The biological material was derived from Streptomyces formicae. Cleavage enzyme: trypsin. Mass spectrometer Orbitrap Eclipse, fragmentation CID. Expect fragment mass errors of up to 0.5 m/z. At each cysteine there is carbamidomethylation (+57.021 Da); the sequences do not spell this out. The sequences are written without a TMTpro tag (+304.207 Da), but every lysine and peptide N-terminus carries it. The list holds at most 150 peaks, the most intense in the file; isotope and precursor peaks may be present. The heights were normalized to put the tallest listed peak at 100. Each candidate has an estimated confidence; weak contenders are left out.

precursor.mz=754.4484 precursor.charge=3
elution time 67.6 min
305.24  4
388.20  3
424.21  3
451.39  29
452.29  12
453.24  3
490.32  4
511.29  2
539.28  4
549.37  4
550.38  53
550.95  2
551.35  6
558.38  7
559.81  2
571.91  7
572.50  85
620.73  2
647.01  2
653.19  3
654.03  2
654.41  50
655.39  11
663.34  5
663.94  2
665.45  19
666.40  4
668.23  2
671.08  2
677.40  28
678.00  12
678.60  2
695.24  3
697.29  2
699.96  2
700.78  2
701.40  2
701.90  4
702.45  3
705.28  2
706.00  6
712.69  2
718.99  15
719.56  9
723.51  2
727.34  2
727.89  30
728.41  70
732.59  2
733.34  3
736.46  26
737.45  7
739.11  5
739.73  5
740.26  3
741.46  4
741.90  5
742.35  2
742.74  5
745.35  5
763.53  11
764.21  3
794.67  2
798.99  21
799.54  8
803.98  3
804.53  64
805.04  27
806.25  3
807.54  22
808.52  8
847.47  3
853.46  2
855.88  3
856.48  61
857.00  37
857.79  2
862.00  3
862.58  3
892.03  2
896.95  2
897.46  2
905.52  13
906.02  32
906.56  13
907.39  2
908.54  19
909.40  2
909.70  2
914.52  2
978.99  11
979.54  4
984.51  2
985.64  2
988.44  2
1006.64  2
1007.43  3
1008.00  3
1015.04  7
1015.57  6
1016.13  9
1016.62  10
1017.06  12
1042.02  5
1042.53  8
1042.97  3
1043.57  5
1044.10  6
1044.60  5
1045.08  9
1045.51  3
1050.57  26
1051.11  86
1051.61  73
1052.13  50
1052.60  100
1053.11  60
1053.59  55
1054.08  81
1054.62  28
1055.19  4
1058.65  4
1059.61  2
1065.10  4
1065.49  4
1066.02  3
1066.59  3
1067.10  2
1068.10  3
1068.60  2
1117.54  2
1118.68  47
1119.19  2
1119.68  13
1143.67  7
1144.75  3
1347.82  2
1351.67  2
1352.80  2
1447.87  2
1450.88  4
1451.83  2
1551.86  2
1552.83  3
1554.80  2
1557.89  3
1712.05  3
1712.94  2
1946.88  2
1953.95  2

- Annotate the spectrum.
  451.39: y1
550.38: y2
665.45: y3
736.46: y4
807.54: y5
908.54: y6
1118.68: y8
804.53: y10^2+
862.00: y11^2+
905.52: y12^2+
539.28: b2
654.41: b3
1143.67: b5
572.50: b5^2+
677.40: b7^2+
728.41: b8^2+
763.53: b9^2+
798.99: b10^2+
1712.05: b11
856.48: b11^2+
718.99: b8-H2O^2+
655.39: b3 M+1
666.40: y3 M+1
737.45: y4 M+1
808.52: y5 M+1
909.40: y6 M+1
1144.75: b5 M+1
1712.94: b11 M+1

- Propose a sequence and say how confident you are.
  FSDGKPLTAADVK
Chance of being right: 0.99
Lower-ranked matches: none

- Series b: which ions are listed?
  b2, b3, b5, b7, b8, b9, b10 and b11.

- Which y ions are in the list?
  y1, y2, y3, y4, y5, y6, y8, y10, y11 and y12.

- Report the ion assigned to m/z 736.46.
  At m/z 736.46: y4, corresponding to the last 4 residues (ADVK), charge 1+.